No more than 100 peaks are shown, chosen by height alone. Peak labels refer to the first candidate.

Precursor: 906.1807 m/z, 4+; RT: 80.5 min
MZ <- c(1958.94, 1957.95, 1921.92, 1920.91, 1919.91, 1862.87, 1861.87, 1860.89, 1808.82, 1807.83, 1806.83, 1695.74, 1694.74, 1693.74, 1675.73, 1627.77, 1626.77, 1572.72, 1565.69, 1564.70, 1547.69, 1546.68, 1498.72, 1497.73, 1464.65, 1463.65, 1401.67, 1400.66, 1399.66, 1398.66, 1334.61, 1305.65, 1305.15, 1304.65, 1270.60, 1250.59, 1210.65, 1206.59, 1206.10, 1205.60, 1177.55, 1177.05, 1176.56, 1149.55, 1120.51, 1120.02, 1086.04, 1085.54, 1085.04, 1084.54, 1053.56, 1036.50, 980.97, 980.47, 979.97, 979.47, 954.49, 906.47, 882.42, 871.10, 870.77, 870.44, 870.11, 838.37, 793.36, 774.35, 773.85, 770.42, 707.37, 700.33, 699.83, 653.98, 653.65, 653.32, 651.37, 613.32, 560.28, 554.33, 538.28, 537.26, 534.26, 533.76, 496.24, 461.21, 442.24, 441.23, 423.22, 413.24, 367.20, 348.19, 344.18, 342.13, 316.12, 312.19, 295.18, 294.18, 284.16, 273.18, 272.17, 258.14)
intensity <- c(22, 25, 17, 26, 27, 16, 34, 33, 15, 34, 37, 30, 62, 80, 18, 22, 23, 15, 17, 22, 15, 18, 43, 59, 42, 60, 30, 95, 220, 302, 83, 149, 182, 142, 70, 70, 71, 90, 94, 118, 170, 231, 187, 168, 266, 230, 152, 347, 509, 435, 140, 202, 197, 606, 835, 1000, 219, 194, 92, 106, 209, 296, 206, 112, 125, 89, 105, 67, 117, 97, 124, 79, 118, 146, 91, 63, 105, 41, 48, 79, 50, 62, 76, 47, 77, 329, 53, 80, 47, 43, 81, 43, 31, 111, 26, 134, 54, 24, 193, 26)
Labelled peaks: 423.22 = y3; 537.26 = y4; 707.37 = y6; 979.47 = y9; 1036.50 = y10; 1270.60 = y12; 1084.54 = y19^2; 1120.02 = b19^2; 1176.56 = b20^2; 258.14 = y2-18; 1398.66 = b25-18^2; 348.19 = int(LFS); 980.47 = y9 isotope; 1085.04 = y19^2 isotope; 1085.54 = y19^2 2nd isotope; 1086.04 = y19^2 3rd isotope; 1120.51 = b19^2 isotope
Best hit: SDEDDWSKPLPPSERLEQELFSGGNTGINFEK (prob. 0.90)
Precursor mass error: +0.8 ppm
Matched intensity: 36%
Cleavages seen: 8 of 31
Order not fixed by the main ion series: S1-S13, E14-E19, F21-S22, G24-T26, G27-I28, F30-K32

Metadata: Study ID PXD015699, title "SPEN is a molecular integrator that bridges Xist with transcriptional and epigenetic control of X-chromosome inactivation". organism=Mus musculus. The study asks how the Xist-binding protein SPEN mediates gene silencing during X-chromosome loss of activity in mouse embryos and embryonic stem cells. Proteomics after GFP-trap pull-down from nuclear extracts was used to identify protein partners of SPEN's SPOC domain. The sample: material: nuclear extract; extract: GFP-trap immunoprecipitate. The sample was digested using trypsin. Acquisition details: instrument Q Exactive HF-X, fragmentation HCD.